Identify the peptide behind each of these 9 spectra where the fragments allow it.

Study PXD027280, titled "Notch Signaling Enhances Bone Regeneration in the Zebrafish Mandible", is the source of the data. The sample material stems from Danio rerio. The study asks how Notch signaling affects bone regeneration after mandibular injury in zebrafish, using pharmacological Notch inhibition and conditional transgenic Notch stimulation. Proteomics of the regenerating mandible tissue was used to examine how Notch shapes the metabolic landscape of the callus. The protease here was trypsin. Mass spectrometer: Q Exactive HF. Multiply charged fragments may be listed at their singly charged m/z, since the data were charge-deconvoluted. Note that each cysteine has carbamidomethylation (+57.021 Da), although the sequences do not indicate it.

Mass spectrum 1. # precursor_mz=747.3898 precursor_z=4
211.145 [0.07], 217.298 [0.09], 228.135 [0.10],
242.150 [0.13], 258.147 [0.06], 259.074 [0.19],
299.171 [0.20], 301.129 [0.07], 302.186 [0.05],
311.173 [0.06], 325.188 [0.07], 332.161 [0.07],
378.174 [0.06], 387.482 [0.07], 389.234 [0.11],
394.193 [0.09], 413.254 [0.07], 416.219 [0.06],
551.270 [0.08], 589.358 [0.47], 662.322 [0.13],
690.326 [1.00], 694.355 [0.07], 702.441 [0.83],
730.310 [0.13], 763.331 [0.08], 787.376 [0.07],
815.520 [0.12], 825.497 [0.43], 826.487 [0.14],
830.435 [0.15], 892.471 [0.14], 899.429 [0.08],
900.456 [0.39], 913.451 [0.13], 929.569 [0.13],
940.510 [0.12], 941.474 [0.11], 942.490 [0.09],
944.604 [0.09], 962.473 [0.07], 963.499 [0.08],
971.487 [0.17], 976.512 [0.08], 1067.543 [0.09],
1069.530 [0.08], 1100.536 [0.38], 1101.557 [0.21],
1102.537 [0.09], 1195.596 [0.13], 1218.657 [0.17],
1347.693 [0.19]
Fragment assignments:
y3 +LEK	389.234
y5 +SI	589.358
y6 +L	702.441
y7 +I	815.520
y8 +N	929.569
y11 +DSS	1218.657
y12 +E	1347.693
b5	690.326
b6 +P	787.376
b6++	394.193
b7 +I	900.456
b8 +A	971.487
b9 +E	1100.536
y2-H2O	258.147
b10-H2O	1195.596
int. PI	211.145
int. NI	228.135
int. QL	242.150
int. LGQ	299.171
Best match: LHEYFPIAELGQLQEDSSNILSILEK (prob. 90%)
Mods: none
Intensity explained: 58%
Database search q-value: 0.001
Protein: Integrin beta-4 isoform X1 (itgb4, A0AC58G6C8)
Protein positions: 334-359

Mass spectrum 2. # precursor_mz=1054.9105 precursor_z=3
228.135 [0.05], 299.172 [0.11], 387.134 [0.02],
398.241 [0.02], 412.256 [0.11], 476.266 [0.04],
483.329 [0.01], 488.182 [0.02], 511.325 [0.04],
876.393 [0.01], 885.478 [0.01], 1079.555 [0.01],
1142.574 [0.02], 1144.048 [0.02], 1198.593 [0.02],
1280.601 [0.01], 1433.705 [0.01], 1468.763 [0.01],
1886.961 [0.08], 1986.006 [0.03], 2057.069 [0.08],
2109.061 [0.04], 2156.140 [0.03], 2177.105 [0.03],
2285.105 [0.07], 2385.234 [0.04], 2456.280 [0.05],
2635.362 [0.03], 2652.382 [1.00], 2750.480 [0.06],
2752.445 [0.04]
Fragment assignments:
y4	476.266
y19	1886.961
y21 +AV	2057.069
y22 +V	2156.140
y24 +TQ	2385.234
y25 +A	2456.280
y27 +PV	2652.382
b2 +NL	228.135
b3 +A	299.172
b4 +L	412.256
b5 +V	511.325
y27-NH3	2635.362
a5	483.329
int. QVAV	398.241
Best match: NLALVPVATQVAVPSSVGGMVRPVTGADMGIR (prob. 90%)
Mods: none
Intensity explained: 80%
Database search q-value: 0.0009
Protein: Sdcbp protein (sdcbp2, Q803J6)
Protein positions: 74-105

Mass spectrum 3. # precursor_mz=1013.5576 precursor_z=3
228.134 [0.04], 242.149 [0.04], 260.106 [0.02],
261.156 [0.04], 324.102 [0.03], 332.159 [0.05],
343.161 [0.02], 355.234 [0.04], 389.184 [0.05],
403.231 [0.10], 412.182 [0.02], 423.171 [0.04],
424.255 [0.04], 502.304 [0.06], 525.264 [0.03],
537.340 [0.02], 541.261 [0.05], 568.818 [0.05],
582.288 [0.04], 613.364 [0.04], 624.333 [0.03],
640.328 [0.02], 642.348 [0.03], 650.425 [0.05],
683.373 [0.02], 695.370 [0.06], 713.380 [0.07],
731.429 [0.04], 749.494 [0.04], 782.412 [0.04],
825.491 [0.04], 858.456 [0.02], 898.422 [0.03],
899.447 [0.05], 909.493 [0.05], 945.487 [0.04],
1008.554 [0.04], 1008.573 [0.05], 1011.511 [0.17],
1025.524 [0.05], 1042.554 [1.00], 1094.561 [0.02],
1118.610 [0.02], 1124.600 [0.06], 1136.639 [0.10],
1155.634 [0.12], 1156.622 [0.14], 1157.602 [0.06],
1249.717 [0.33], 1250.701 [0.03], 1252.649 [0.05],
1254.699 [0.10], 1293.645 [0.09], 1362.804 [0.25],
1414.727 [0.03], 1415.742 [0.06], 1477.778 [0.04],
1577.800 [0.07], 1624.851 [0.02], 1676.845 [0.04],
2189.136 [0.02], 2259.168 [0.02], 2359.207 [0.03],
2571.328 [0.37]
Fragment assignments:
y2 +NK	261.156
y4 +AA	403.231
y5 +V	502.304
y8 +ENI	858.456
y9 +S	945.487
y10 +P	1042.554
y11 +L	1155.634
y12 +V	1254.699
y13 +C	1414.727
y14 +Y	1577.800
y15 +V	1676.845
b7	642.348
b8 +A	713.380
b10 +PV	909.493
b11 +V	1008.573
b12 +Q	1136.639
b13 +I	1249.717
b14 +L	1362.804
y10-NH3	1025.524
b6-H2O	525.264
b7-H2O	624.333
b8-H2O	695.370
b12-H2O	1118.610
int. VQ	228.134
int. QI	242.149
int. CV	260.106
int. YC	324.102
int. VGAD	343.161
int. QIL	355.234
int. VYC	423.171
int. PVVQ	424.255
int. PVVQI	537.340
int. PSENI	541.261
int. PSENIV	640.328
int. PVVQIL	650.425
Best match: LSVGADVAPVVQILVYCVLPSENIVAANK (prob. 99%)
Mods: only the fixed ones
Intensity explained: 64%
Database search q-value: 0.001
Protein: Alpha-2-macroglobulin-like isoform X1 (a2m2f, A0A8M1PZW5)
Protein positions: 540-568

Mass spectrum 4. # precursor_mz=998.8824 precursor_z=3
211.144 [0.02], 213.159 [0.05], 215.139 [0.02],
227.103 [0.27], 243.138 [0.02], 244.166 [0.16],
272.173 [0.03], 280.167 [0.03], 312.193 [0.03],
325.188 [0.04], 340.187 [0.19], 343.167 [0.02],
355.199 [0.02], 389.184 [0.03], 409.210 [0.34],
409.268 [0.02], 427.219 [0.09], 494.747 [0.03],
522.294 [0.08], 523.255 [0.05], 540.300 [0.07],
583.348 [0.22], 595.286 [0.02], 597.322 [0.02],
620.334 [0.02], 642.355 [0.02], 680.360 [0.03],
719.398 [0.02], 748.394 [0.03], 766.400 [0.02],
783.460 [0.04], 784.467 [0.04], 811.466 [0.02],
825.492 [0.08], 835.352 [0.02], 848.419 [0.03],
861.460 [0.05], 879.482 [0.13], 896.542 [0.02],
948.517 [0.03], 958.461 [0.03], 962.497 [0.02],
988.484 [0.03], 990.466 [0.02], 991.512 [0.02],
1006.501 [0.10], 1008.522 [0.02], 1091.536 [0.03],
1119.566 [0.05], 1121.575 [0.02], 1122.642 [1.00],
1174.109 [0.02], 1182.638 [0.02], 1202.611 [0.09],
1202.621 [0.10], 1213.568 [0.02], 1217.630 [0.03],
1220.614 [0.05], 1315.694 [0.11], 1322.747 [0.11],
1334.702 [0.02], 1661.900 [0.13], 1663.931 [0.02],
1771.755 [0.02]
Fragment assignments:
y2 +PK	244.166
y5 +PEI	583.348
y7 +SL	783.460
y8 +I	896.542
y10 +PE	1122.642
y12 +SL	1322.747
b2 +IV	213.159
b4 +YM[+15.9949]	523.255
b7 +PDI	848.419
b9 +SA	1006.501
b10 +I	1119.566
b11 +T	1220.614
b9-H2O	988.484
b11-H2O	1202.611
b12-H2O	1315.694
int. LP	211.144
int. IT	215.139
int. PE	227.103
int. TLP	312.193
int. LPE	340.187
int. PEIS	427.219
int. PEISL	540.300
int. PDISAI	597.322
Best match: IVYM[+15.9949]PDISAITLPEISLPEISLPEIPK (prob. 90%)
Mods: oxidation on M4
Intensity explained: 62%
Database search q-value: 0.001
Protein: Apolipoprotein Bb, tandem duplicate 1 isoform X1 (apobb.1, A0A8M2B7H0)
Protein positions: 2513-2539

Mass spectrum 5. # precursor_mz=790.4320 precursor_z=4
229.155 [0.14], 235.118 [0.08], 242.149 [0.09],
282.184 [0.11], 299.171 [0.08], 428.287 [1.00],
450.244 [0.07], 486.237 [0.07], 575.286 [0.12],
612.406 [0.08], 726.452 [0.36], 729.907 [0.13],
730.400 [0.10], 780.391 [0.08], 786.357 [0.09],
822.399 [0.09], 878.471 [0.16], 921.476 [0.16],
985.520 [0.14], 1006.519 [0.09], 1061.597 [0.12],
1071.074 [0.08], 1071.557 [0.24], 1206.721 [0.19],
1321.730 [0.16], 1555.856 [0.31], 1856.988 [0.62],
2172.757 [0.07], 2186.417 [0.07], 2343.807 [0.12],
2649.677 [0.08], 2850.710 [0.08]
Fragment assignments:
y4	428.287
y6 +AL	612.406
y7 +N	726.452
y12	1206.721
b9	822.399
b10 +V	921.476
y21-NH3++	1061.597
b6-H2O	575.286
int. AAV	242.149
int. ALP	282.184
int. NAL	299.171
Best match: STGFLSSAAVVGLLTEAPHNGPNLVNALPLAK (prob. 60%)

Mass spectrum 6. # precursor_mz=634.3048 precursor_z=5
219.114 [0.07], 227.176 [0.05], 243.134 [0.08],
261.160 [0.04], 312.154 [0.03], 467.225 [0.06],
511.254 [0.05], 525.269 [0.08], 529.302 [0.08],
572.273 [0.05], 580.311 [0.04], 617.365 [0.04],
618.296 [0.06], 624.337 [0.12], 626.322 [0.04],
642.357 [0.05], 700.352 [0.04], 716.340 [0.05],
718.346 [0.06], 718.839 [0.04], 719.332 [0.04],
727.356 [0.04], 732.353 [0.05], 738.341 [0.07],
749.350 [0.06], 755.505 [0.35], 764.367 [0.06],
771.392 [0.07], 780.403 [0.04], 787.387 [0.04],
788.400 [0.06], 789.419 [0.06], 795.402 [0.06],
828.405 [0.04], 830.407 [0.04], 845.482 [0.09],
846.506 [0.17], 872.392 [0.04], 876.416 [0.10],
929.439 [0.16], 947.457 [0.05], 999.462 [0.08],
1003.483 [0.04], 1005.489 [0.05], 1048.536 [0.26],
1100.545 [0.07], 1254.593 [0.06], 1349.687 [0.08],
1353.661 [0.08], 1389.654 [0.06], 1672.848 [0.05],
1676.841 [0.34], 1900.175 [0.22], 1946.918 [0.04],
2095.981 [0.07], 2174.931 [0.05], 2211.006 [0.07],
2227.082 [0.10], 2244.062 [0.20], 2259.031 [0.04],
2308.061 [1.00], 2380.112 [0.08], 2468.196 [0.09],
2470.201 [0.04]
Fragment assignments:
y5	529.302
y9	1003.483
y11 +NH	1254.593
y12 +V	1353.661
y14++ +HV	795.402
y18	2095.981
y19 +D	2211.006
y20 +P	2308.061
b7	642.357
b8 +F	789.419
y13-NH3++	718.346
y20-CH4SO	2244.062
b6-H2O	511.254
b7-H2O	624.337
b19-H2O++	1005.489
int. PDV	312.154
Best match: AGAEVTIFAPDVEMM[+15.9949]HVVNHCEGKPVADK (prob. 50%) / AGAEVTIFAPDVEM[+15.9949]MHVVNHCEGKPVADK (prob. 35%)
Positional isomers that this scan does not fully resolve.
Protein: Si:ch211-153b23.5 (si:ch211-153b23.5, E7F569)
Protein positions: 34-62

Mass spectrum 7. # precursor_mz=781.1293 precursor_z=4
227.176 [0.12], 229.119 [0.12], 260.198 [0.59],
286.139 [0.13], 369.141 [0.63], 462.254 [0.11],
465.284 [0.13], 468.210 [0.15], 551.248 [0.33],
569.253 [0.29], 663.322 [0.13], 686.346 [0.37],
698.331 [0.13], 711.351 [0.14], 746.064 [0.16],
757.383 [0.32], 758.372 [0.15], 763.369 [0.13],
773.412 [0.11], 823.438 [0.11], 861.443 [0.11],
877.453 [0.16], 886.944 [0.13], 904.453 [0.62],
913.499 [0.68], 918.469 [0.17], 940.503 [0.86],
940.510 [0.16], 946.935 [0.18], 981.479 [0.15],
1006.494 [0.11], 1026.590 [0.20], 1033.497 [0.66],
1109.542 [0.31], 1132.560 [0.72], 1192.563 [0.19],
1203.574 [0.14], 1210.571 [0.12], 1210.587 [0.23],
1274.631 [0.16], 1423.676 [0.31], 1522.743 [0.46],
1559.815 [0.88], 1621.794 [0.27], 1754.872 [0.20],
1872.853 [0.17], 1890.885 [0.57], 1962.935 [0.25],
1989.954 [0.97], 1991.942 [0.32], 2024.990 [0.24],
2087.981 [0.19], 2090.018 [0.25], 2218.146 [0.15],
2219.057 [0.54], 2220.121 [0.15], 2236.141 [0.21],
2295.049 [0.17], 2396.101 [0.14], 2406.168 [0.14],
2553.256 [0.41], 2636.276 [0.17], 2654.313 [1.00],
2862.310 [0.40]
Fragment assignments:
y2 +LK	260.198
y4 +SD	462.254
y6 +SH	686.346
y7 +A	757.383
y8 +F	904.453
y9 +E	1033.497
y10 +V	1132.560
y18++	1006.494
y20 +AH	2220.121
y22 +AD	2406.168
y22++	1203.574
y23 +F	2553.256
y24 +T	2654.313
y25+++ +V	918.469
b4	369.141
b5 +V	468.210
b6 +T	569.253
b18	1890.885
b19 +V	1989.954
b21++ +VE	1109.542
b27	2862.310
y24-H2O	2636.276
b6-H2O	551.248
b18-H2O	1872.853
int. EV	229.119
int. GEV	286.139
Best match: [-17.0265]-QAGEVTFADAHRPNLNEGVVEFASHSDLK (prob. 99%)
Mods: cyclisation to pyroglutamate on the N-terminus
Intensity explained: 51%
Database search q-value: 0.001
Protein: Serine/arginine-rich splicing factor 5 (srsf5b, Q6DHJ0)
Protein positions: 132-160

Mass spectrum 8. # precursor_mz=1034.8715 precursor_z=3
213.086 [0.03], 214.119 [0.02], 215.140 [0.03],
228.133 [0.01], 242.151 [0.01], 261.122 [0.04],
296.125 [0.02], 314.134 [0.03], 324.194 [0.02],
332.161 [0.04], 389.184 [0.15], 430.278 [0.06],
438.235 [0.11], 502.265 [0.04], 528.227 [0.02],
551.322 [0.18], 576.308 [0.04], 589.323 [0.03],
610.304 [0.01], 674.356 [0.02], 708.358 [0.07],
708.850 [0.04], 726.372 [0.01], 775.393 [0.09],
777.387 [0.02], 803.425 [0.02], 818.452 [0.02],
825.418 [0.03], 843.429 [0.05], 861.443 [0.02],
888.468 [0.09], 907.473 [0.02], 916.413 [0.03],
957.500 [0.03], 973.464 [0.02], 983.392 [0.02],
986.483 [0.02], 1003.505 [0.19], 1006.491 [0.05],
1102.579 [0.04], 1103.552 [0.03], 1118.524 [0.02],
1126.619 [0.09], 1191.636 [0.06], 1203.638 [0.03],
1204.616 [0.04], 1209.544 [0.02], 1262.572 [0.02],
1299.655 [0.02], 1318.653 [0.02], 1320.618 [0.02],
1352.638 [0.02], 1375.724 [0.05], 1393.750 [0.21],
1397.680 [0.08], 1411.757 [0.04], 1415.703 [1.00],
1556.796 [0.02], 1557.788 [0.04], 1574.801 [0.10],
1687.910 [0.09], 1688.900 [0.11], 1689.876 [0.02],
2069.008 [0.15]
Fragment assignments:
y4	430.278
y6 +ED	674.356
y7 +T	775.393
y8 +L	888.468
y9 +D	1003.505
y9++	502.265
y10 +V	1102.579
y11 +T	1203.638
y12 +D	1318.653
y13 +P	1415.703
y13++	708.358
b3 +[-17.0265]-QLV	324.194
b4 +N	438.235
b5 +L	551.322
b10	1126.619
b13 +PTS	1411.757
b14 +Y	1574.801
b15 +I	1687.910
y9-NH3	986.483
y13-H2O	1397.680
b13-H2O	1393.750
b14-H2O	1556.796
b14-NH3	1557.788
int. DP	213.086
int. VN	214.119
int. LT	215.140
int. NL	228.133
int. DPT-H2O	296.125
int. DPT	314.134
int. PDTVD	528.227
b15 iso1	1688.900
Best match: [-17.0265]-QLVNLPLLHDPTSYIPDTVDLTEDALAR (prob. 99%)
Mods: cyclisation to pyroglutamate on the N-terminus
Intensity explained: 71%
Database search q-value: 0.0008
Protein: 4'-phosphopantetheine phosphatase (pank4, A0A8M1P4R1)
Protein positions: 420-447

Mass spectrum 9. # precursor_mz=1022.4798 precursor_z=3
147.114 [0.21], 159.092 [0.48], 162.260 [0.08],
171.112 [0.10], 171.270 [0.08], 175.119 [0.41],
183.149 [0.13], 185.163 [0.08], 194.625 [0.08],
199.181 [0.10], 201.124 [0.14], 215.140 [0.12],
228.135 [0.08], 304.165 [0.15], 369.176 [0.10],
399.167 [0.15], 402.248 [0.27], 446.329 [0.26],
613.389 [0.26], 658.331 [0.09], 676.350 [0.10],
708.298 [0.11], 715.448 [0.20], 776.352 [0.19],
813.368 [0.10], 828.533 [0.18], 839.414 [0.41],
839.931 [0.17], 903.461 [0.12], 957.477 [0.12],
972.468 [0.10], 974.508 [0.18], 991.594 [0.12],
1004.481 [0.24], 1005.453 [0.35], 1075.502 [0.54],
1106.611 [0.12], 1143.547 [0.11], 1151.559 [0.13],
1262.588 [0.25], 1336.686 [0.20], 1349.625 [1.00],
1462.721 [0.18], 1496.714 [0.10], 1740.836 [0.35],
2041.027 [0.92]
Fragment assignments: none
Best match: no reliable match